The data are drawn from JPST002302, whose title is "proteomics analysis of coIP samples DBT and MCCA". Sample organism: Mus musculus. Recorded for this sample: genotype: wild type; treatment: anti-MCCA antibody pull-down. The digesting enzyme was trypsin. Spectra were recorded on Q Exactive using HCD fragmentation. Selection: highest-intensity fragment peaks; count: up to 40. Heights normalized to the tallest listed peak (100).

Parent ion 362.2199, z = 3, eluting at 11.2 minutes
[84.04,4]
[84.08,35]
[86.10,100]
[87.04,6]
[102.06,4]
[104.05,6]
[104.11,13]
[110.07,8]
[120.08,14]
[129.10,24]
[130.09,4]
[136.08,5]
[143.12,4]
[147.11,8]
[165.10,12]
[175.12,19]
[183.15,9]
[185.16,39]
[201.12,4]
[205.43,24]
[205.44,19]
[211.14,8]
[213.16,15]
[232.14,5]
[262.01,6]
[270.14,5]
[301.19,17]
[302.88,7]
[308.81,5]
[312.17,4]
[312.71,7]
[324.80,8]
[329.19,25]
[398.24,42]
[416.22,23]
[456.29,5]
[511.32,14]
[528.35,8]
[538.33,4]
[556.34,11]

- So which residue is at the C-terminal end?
  Arginine (R)

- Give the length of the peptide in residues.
  11 residues in total.

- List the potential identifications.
  KVLSGALSPGR
Assignment confidence: secure
Other contenders: none

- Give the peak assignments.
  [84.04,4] none
[84.08,35] imm K-NH3
[86.10,100] imm L/I
[87.04,6] none
[102.06,4] none
[104.05,6] none
[104.11,13] none
[110.07,8] none
[120.08,14] none
[129.10,24] none
[130.09,4] none
[136.08,5] none
[143.12,4] none
[147.11,8] none
[165.10,12] y3++
[175.12,19] y1
[183.15,9] none
[185.16,39] none
[201.12,4] none
[205.43,24] none
[205.44,19] none
[211.14,8] b2-NH3
[213.16,15] none
[232.14,5] y2
[262.01,6] none
[270.14,5] none
[301.19,17] none
[302.88,7] none
[308.81,5] none
[312.17,4] y3-NH3
[312.71,7] none
[324.80,8] none
[329.19,25] y3
[398.24,42] none
[416.22,23] y4
[456.29,5] none
[511.32,14] none
[528.35,8] a6
[538.33,4] b6-H2O
[556.34,11] b6

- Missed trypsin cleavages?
  No cut occurred after K1, so the count is 1.

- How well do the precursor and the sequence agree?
  Expected m/z 362.2206; deviation -2.0 ppm.

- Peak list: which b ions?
  b6.